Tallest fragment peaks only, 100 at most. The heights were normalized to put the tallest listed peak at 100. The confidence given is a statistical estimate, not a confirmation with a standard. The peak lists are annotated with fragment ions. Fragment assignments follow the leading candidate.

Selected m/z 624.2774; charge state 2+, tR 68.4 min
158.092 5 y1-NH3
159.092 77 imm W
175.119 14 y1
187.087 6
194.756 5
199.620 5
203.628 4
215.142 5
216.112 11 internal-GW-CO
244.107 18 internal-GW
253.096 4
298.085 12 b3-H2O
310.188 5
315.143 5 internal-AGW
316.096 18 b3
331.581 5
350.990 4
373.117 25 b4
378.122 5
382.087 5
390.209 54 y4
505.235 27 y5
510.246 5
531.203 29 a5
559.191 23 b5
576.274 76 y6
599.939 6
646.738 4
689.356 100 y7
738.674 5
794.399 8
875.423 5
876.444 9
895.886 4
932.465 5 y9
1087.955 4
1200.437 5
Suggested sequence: C[Pyro-carbamidomethyl]TAGWLADGSAR
ID confidence: 0.70
Alternatives: other (confidence 0.30)
Precursor neutral mass: 1246.540 Da

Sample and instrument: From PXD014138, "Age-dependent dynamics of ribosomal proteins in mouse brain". Sample: Mus musculus. Recorded for this sample: strain: CD-1 IGS. Protease: trypsin. Which instrument? Orbitrap Fusion.